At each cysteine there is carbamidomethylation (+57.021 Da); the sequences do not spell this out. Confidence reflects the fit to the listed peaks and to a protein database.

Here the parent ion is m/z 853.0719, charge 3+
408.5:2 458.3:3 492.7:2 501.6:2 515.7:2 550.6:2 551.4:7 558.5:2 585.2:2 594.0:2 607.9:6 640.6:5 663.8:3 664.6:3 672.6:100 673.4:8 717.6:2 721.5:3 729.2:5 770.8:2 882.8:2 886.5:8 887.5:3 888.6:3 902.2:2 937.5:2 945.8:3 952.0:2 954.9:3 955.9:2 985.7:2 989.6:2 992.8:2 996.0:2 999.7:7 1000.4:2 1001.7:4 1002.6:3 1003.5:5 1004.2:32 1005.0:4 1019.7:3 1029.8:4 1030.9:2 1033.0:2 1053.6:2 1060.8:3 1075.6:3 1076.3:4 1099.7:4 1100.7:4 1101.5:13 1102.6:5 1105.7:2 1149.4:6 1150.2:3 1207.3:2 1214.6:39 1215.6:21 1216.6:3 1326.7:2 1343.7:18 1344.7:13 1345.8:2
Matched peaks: 672.6 y11 2+; 1214.6 b11; 1215.6 b11 iso1; 1343.7 y11; 1101.5 b10; 1344.7 y11 iso1; 886.5 y7; 607.9 b11 2+; 1102.6 b10 iso1; 1099.7 y9; 887.5 y7 iso1; 1075.6 b19 2+; 1105.7 y19 2+
Top candidate: VTM(+15.99)GMHDELAIPM(+15.99)NVMSFLFNK, probability 0.70 or VTMGM(+15.99)HDELAIPM(+15.99)NVMSFLFNK, probability 0.20 or VTM(+15.99)GMHDELAIPMNVM(+15.99)SFLFNK, probability 0.10
The doubt is over which residue is modified.
From protein: Polyketide cyclase (Bd3652, Q6MHA0)
Protein positions: 134-155

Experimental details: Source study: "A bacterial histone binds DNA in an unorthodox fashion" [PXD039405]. Sample conditions: organism: Bdellovibrio bacteriovorus; material: cells; extract: sucrose gradient top fraction (soluble cytosolic proteins); method: LTQ Orbitrap Velos, CID, 120 min stepped gradient. Digestion: trypsin. Ions fragmented via CID. MS2 resolution: low (0.5 m/z tolerance).